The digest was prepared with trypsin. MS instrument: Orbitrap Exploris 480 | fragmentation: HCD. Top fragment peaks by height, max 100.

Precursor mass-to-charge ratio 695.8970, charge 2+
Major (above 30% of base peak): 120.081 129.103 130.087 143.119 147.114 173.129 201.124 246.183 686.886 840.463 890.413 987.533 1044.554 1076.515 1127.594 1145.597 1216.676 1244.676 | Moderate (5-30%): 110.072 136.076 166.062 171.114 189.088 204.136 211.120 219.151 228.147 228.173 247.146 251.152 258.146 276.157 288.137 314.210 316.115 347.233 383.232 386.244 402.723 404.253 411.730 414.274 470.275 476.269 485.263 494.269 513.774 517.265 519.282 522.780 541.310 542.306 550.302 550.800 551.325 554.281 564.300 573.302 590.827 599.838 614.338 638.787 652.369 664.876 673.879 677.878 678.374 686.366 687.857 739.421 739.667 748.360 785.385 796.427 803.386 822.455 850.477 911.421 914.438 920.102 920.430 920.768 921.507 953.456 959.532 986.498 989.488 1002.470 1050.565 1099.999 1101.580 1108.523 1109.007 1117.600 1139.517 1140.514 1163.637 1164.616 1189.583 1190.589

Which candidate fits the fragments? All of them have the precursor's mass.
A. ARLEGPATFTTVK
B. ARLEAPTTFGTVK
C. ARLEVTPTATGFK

ARLEAPTTFGTVK, labeled B.

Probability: 90%
Annotated peaks:
* 120.081 = imm F
* 129.103 = y1-H2O
* 130.087 = y1-NH3
* 147.114 = y1
* 211.120 = b2-NH3
* 228.147 = b2
* 228.173 = y2-H2O
* 246.183 = y2
* 258.146 = internal GTV
* 347.233 = y3
* 386.244 = y4-H2O
* 404.253 = y4
* 411.730 = b8-H2O++
* 470.275 = b4
* 485.263 = b9-H2O++
* 494.269 = b9++
* 513.774 = b10-H2O++
* 517.265 = y10-NH3++
* 522.780 = b10++
* 541.310 = b5
* 551.325 = y5
* 564.300 = b11-H2O++
* 573.302 = b11++
* 652.369 = y6
* 686.886 = precursor-H2O++
* 739.421 = b7
* 822.455 = b8-H2O
* 840.463 = b8
* 850.477 = y8
* 921.507 = y9
* 959.532 = a9
* 987.533 = b9
* 1044.554 = b10
* 1050.565 = y10
* 1117.600 = a11
* 1127.594 = b11-H2O
* 1145.597 = b11
* 1163.637 = y11
* 1216.676 = a12
* 1244.676 = b12
Likely also present: TVISVSPDDTVEK, 2+, precursor 695.36. Ions: b2 201.124, y2 276.157, b3 314.210, y7 803.386, y8 890.413, y9 989.488, y10 1076.515